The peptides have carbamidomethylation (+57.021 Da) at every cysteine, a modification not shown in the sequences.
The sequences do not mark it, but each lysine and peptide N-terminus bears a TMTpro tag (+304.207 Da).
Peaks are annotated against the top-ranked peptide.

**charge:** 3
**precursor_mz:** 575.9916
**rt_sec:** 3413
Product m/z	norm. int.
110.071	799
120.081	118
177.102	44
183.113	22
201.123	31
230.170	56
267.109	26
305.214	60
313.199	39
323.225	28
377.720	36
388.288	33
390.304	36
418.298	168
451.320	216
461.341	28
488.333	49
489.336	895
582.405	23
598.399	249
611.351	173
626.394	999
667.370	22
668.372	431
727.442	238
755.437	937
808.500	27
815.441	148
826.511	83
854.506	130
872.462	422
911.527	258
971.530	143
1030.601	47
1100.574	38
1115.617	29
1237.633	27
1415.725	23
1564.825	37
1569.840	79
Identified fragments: y(1) = 451.320, y(2) = 611.351, y(3) = 668.372, y(4) = 815.441, y(5) = 872.462, y(6) = 971.530, y(7) = 1100.574, y(8) = 1237.633, b(1) = 418.298, b(2) = 489.336, b(3) = 626.394, b(4) = 755.437, b(5) = 854.506, b(6) = 911.527, b(8) = 1115.617, a(1) = 390.304, a(2) = 461.341, a(3) = 598.399, a(4) = 727.442, a(5) = 826.511, int HE = 267.109, imm(H) = 110.071, imm(F) = 120.081, cleaved tag = 305.214
Sequences that fit:
#1 LAHEVGFGCK [99%]
Modifications: only the fixed ones | Error: +0.0 ppm | Cleavages seen: 9 of 9 | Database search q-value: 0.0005 | Species: Rattus norvegicus | Order not shown by the fragments: none

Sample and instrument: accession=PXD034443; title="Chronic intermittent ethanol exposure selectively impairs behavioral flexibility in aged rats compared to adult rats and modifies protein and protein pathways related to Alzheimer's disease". Species: Rattus norvegicus. Experimental condition: material: hippocampus; time: young adult (8 weeks old at start); tmt mix: ethanol gavage and water gavage rats; fraction: 9. The peptides come from proteins digested with trypsin. The instrument in this experiment was Q Exactive HF.